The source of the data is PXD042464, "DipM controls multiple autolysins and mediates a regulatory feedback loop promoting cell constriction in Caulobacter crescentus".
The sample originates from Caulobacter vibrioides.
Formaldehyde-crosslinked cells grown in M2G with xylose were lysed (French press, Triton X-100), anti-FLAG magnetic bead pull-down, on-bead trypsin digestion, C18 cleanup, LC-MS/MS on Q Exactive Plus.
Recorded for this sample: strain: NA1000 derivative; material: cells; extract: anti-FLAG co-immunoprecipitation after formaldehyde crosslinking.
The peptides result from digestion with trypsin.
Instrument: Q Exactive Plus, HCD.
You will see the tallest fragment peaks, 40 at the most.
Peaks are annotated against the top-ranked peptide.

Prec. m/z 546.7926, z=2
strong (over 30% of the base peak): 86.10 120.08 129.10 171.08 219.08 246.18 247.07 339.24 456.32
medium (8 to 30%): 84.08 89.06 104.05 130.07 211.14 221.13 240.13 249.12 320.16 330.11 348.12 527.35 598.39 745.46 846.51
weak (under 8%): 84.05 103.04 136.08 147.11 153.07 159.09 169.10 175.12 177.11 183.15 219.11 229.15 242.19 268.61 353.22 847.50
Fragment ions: 84.08 (Imm-K-NH3), 86.10 (Imm-L/I), 104.05 (Imm-M), 120.08 (Imm-F), 169.10 (internal AP), 183.15 (internal PL-CO), 211.14 (internal PL), 219.08 (a2), 219.11 (internal FA), 221.13 (internal TF-CO), 229.15 (y2-NH3), 240.13 (internal AAP), 242.19 (internal LK), 246.18 (y2), 247.07 (b2), 249.12 (internal TF), 320.16 (internal TFA), 330.11 (b3-H2O), 339.24 (internal PLK), 348.12 (b3), 353.22 (internal AAPL), 456.32 (y4), 527.35 (y5), 598.39 (y6), 745.46 (y7), 846.51 (y8)
Hits:
#1 DMTFAAPLKV 99%
Modified residues: none
Chemical formula: C50H81N11O14S
Error: +1.9 ppm
Explained intensity: 73%
Bond coverage: 6 of 9
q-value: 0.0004
Protein match: DNA-directed RNA polymerase subunit beta (rpoB, B8GZW7)
Taxon: Caulobacter vibrioides
Measured neutral mass: 1091.571 Da
Specificity: one end was not made by the enzyme
Stretches of unproven order: D1-M2, P7-L8, K9-V10